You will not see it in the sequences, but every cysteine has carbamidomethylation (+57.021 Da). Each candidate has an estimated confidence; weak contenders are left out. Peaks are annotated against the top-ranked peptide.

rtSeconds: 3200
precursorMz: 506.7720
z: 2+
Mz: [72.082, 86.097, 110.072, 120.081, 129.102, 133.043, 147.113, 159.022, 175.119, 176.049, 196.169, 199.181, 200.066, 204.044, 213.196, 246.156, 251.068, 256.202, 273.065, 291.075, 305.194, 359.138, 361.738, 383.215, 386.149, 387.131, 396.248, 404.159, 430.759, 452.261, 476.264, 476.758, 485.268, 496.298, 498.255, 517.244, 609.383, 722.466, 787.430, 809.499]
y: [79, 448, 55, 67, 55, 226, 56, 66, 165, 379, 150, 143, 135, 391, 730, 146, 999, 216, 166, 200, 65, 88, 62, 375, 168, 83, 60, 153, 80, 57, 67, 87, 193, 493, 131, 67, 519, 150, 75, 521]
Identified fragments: 175.119: y1, 246.156: y2, 383.215: y3, 496.298: y4, 609.383: y5, 305.194: y5++, 722.466: y6, 361.738: y6++, 809.499: y7, 204.044: b1, 291.075: b2, 404.159: b3, 517.244: b4, 396.248: y7-H2O++, 273.065: b2-H2O, 386.149: b3-H2O, 176.049: a1, 498.255: p-NH3++, 86.097: immonium L/I, 110.072: immonium H, 133.043: immonium C(cam)
Putative peptide: (carb)-CSLLLHAR
Match probability: 0.99
Chemical formula: C42H73N15O12S
Calculated monoisotopic mass: 1011.5284 Da
Protein: Zinc finger protein 687 (ZNF687, Q8N1G0)
Residues: 576-583
Measured neutral mass: 1011.529 Da
Order not shown by the fragments: none

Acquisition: The specimen is from Homo sapiens. Experimental condition: strain: U2OS; treatment: hydroxyurea; time: 24 h; extract: His10-SUMO-2 conjugate purification (denaturing). Peptides were produced with trypsin as the protease. Fragmentation was done with HCD.